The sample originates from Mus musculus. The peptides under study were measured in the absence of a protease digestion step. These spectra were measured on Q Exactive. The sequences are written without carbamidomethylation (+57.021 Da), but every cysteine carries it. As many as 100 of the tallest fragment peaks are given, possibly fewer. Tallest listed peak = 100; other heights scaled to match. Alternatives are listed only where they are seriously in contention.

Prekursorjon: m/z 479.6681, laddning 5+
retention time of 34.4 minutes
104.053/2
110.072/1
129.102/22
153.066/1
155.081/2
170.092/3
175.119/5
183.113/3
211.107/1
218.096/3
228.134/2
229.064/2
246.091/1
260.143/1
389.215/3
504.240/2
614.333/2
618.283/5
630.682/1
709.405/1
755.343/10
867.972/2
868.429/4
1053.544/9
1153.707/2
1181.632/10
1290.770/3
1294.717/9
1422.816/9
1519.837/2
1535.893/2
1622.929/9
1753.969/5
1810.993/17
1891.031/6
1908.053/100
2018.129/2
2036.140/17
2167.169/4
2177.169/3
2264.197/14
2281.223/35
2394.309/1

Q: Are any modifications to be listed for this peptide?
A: Nope.

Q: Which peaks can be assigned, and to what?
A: 175.119 y1 +R, 389.215 y3 +VD, 504.240 y4 +D, 618.283 y5 +N, 755.343 y6 +H, 868.429 y7 +I, 1053.544 y9 +GK, 1181.632 y10 +K, 1294.717 y11 +I, 1422.816 y12 +K, 1535.893 y13 +L, 1622.929 y14 +S, 1753.969 y15 +M, 1810.993 y16 +G, 1908.053 y17 +P, 2036.140 y18 +K, 2167.169 y19 +M, 2281.223 y20 +N, 228.134 b2 +LN, 1891.031 y17-NH3, 2018.129 y18-H2O, 2264.197 y20-NH3, 211.107 b2-NH3, 2394.309 prec, 155.081 internal-PG, 218.096 internal-NM-CO, 246.091 internal-NM, 260.143 internal-MK, 614.333 internal-PGMSLK, 104.053 immonium M, 110.072 immonium H

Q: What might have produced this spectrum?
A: LNMKPGMSLKIKGKIHNDVDR [almost certain]